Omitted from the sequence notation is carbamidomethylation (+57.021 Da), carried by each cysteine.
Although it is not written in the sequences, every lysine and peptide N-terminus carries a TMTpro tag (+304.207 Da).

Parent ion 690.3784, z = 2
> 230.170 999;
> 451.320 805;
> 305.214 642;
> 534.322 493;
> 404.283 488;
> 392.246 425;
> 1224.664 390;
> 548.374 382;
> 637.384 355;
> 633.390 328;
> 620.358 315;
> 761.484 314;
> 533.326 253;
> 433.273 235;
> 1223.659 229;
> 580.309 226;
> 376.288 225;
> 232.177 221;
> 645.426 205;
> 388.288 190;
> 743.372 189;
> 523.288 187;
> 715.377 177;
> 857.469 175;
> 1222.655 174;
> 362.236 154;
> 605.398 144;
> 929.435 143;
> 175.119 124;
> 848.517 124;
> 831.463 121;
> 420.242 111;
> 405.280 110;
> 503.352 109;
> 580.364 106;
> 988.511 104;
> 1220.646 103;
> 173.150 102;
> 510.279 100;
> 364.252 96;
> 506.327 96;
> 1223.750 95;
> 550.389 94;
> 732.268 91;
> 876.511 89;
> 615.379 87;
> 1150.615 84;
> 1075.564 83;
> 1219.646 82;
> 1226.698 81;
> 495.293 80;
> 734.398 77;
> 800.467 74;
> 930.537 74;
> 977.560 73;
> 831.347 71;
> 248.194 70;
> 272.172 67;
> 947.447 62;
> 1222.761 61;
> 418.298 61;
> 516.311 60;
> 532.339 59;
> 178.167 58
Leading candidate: SMGYGEK (prob. 99%)
PTMs: only the fixed ones | Elemental formula: C48[13C]14H100N10[15N]4O18S | Calculated monoisotopic mass: 1378.7412 Da | Precursor mass error: +0.8 ppm | Matched intensity: 33% | Backbone bonds with an ion: 6 of 6 | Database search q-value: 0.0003 | Residues whose order the peaks leave open: none
Ions assigned:
* 451.320 = y1
* 305.214 = whole tag
* 392.246 = b1
* 637.384 = y3
* 620.358 = y3-NH3
* 580.309 = b3
* 743.372 = b4
* 523.288 = b2
* 715.377 = a4
* 857.469 = y5
* 929.435 = b6
* 580.364 = y2
* 988.511 = y6
* 364.252 = a1
* 495.293 = a2

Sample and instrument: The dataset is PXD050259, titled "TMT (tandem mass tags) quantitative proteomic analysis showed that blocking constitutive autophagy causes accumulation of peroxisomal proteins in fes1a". organism=Arabidopsis thaliana. The study asks how autophagy contributes to acquired thermotolerance in Arabidopsis lacking the HSP70 co-chaperone FES1a. atg7 and atg7 fes1a seedlings were heat-acclimated, exposed to lethal heat stress and allowed to recover for 24 h, with unstressed seedlings as controls, in three biological replicates. Proteomes were compared by TMT quantitative proteomics. Proteolytic enzyme: trypsin. For these measurements the instrument was Q Exactive HF and fragmentation was done by HCD.